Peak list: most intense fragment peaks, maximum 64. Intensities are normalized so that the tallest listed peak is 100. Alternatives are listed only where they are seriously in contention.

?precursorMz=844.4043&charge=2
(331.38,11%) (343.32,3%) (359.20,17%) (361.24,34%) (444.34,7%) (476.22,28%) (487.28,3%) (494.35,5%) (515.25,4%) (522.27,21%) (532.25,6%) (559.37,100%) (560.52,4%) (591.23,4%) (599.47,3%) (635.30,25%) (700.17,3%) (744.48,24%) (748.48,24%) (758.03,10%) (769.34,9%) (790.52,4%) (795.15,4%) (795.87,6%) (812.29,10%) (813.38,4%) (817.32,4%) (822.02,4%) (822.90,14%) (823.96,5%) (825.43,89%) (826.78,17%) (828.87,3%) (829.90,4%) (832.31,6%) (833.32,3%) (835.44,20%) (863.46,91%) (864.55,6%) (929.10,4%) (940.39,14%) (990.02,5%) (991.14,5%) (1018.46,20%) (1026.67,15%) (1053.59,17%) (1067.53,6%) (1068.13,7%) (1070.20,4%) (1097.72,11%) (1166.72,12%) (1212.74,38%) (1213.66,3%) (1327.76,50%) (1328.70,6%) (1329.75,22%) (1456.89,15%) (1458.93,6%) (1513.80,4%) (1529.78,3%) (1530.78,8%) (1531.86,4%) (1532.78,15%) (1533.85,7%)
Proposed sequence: [+229.1629]-EYLLDYADDEGR
Assignment confidence: 0.99
Other possibilities: none in contention
Elemental formula: C71[13C]4H111N16[15N]O27; Calculated monoisotopic mass: 1686.7940 Da; Precursor mass error: +0.0 ppm; Cleavages seen: 11 of 11; Order taken from the database: none
Marked peaks: 361.24 is y3, 476.22 is y4, 591.23 is y5, 825.43 is y7, 940.39 is y8, 1053.59 is y9, 1166.72 is y10, 1329.75 is y11, 359.20 is b1, 522.27 is b2, 635.30 is b3, 748.48 is b4, 863.46 is b5, 1026.67 is b6, 1097.72 is b7, 1212.74 is b8, 1327.76 is b9, 1456.89 is b10, 1513.80 is b11, 343.32 is y3-H2O, 331.38 is a1, 494.35 is a2, 864.55 is b5 iso1, 1213.66 is b8 iso1, 1328.70 is b9 iso1

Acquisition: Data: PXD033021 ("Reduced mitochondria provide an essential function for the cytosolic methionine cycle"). This one is from Paratrimastix pyriformis. The sample: material: cells; tmt channels: differential centrifugation subcellular fractions (LOPIT). The digestion used trypsin. Instrument = Orbitrap Fusion; fragmentation = CID. The fragment scans are low resolution (about ±0.5 m/z).